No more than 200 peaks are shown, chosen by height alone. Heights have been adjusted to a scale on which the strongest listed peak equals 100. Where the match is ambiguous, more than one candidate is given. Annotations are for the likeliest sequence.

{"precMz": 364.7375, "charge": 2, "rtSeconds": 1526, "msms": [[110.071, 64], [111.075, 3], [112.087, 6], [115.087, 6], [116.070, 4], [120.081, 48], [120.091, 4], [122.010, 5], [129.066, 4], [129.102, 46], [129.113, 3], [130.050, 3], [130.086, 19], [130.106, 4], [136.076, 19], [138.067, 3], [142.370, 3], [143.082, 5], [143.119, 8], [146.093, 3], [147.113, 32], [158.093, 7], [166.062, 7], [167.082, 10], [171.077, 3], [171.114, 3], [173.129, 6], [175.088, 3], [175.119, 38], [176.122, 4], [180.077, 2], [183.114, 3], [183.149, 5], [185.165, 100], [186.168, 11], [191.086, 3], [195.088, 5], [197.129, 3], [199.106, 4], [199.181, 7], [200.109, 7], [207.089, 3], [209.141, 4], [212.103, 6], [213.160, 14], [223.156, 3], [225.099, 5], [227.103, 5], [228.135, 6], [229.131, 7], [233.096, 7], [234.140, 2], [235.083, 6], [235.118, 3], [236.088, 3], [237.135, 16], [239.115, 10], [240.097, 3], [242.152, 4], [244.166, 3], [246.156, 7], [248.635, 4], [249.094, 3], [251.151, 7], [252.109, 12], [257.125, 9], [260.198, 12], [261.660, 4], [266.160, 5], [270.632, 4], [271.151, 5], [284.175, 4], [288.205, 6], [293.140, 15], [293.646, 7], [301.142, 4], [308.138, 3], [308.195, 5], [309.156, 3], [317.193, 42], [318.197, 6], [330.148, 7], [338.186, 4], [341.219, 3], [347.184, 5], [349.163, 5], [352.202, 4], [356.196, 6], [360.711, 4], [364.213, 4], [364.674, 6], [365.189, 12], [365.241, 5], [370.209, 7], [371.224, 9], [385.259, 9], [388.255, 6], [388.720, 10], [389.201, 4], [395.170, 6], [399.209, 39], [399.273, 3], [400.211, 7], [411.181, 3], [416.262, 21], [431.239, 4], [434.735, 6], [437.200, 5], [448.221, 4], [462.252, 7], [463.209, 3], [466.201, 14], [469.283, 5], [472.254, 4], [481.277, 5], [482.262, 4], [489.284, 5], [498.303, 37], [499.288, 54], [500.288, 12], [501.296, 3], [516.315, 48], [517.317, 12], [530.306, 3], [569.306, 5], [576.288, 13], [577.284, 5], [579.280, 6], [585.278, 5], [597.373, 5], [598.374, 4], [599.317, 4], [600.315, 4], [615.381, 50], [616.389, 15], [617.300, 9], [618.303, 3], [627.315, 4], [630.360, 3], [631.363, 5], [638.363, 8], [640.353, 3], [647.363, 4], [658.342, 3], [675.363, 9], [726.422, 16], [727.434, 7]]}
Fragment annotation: 129.10 = y1-H2O+, 130.09 = y1-NH3+, 147.11 = y1+, 185.17 = a2+, 186.17 = a2+ M+1, 213.16 = b2+, 228.14 = int. VGA, 257.13 = int. GAQ, 260.20 = y2+, 308.20 = y6++, 341.22 = b4+, 370.21 = int. GAQI, 388.26 = y3+, 469.28 = b5+, 499.29 = y5-NH3+, 500.29 = y5-NH3+ M+1, 501.30 = y5-NH3+ M+2, 516.32 = y5+, 517.32 = y5+ M+1, 615.38 = y6+, 616.39 = y6+ M+1
First choice: LVGAQIK [fair, 70%]

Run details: Origin (species): Rattus norvegicus. Sample details: strain: BXH6 recombinant inbred; material: liver; genotype: Tuft1 nonsense mutant. Proteins were digested with trypsin. Measured on Orbitrap Exploris 480 (HCD).